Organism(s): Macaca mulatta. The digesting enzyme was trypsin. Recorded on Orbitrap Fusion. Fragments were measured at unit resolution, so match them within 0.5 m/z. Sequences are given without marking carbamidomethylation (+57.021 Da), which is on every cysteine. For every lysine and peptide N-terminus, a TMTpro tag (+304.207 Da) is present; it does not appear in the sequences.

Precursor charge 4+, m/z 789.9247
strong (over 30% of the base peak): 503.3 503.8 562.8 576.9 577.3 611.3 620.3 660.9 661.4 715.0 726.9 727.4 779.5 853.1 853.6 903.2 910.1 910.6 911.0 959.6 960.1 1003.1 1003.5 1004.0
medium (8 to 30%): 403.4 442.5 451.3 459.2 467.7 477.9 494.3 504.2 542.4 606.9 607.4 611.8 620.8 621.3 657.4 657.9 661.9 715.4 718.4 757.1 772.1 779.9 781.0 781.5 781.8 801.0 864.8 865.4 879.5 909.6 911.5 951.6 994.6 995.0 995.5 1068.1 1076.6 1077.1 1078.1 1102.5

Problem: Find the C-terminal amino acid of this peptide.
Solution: K = lysine.

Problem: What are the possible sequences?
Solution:
* LYHSEAFSVNFEDTEEAKK - 0.99

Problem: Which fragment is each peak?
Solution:
403.4,b4++
442.5,y2++
451.3,y1
477.9,y3++
503.3,b6++
542.4,y4++
576.9,b7++
620.3,b8++
718.4,b3
726.9,b10++
853.1,y9++
864.8,b12++
910.1,y10++
959.6,y11++
1003.1,y12++
1076.6,y13++

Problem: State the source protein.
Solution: Alpha-1-antitrypsin (SERPINA1, F6U0C8), residues 201 to 219; it is shared, with other genes numbering 1.

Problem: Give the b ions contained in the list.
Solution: b3, b4, b6, b7, b8, b10 and b12.